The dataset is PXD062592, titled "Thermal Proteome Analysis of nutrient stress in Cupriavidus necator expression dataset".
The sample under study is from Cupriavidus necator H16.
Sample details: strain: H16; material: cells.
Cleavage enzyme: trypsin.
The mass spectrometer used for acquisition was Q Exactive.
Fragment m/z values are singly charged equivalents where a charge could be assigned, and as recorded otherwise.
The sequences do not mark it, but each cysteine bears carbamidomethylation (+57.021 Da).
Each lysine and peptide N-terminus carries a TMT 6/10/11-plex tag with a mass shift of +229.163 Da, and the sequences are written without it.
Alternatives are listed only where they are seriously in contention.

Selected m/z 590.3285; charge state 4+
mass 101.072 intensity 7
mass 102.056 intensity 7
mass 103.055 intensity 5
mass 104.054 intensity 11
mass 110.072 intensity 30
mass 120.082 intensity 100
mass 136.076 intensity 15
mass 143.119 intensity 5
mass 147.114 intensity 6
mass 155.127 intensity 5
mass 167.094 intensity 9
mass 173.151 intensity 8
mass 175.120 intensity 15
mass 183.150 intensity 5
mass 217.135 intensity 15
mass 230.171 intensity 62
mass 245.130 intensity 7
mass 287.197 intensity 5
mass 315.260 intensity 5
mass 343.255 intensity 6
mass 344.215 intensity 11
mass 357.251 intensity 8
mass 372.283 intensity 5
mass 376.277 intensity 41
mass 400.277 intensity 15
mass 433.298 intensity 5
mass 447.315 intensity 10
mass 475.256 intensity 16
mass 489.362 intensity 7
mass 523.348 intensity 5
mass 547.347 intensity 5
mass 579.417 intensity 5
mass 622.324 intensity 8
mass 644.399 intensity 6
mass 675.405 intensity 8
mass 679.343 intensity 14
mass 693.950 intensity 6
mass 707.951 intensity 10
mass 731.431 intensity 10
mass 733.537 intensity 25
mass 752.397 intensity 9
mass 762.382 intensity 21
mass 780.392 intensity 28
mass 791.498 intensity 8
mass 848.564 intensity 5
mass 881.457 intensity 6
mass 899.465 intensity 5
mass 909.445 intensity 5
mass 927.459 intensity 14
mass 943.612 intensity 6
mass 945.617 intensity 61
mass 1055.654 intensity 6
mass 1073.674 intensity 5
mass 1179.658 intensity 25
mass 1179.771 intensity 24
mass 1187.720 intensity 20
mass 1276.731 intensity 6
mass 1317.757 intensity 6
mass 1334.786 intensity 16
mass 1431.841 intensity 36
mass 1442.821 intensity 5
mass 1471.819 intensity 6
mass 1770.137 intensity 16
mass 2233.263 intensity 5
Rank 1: NMFGTFPFNQPDKK
Estimated probability: 0.99
PTMs: only the fixed ones; Molecular formula: C101[13C]12H171N22[15N]3O27S; Theoretical neutral mass: 2357.2811 Da; Mass error: +1.6 ppm; Share of listed intensity explained: 64%; Backbone bonds with an ion: 13 of 13; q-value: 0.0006; Protein match: Polyhydroxyalkanoate synthesis repressor PhaR (phaR, Q0KBP6); Position in protein: 170-183; Taxon: Cupriavidus necator
Peaks accounted for: imm Q 101.07, imm M 104.05, imm F 120.08, internal FP-CO 217.14, intact tag 230.17, internal FP 245.13, b1 344.22, y1 376.28, b2 475.26, b3 622.32, b4 679.34, y2 733.54, a5 752.40, b5-H2O 762.38, b5 780.39, y3 848.56, a6 899.47, b6-H2O 909.45, b6 927.46, y4 945.62, y5 1073.67, prec++ 1179.66, y6 1187.72, y7-NH3 1317.76, y7 1334.79, y8 1431.84